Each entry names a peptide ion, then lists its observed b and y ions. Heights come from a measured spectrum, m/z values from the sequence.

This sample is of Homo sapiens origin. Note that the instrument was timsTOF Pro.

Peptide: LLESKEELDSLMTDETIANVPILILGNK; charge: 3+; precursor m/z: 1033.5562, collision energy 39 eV
318.177[217] = y3
431.261[575] = y4
434.287[372] = y8(2+)
571.345[297] = b5
657.429[415] = y6
700.388[528] = b6
855.985[579] = y16(2+)
867.566[999] = y8
917.935[349] = b16(2+)
942.514[288] = b8
966.635[335] = y9
974.477[382] = b17(2+)
1009.996[339] = b18(2+)
1067.017[452] = b19(2+)
1080.678[306] = y10
1116.551[231] = b20(2+)
1144.573[155] = b10
1151.715[250] = y11
1278.162[203] = b23(2+)

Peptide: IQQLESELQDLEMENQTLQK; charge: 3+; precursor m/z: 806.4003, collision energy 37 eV
370.208[587] = b3
388.255[503] = y3
489.303[161] = y4
612.335[545] = b5
699.367[238] = b6
731.405[999] = y6
860.447[608] = y7
941.494[356] = b8
991.488[314] = y8
1069.552[147] = b9
1120.530[531] = y9
1184.579[510] = b10
1233.614[175] = y10
1348.641[496] = y11

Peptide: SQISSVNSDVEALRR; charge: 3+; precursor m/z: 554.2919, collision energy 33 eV
175.119[28] = y1
329.182[234] = b3
515.341[169] = y4
530.281[219] = y9(2+)
579.815[484] = y10(2+)
623.331[269] = y11(2+)
666.847[880] = y12(2+)
723.389[999] = y13(2+)
743.452[159] = y6
1059.554[125] = y9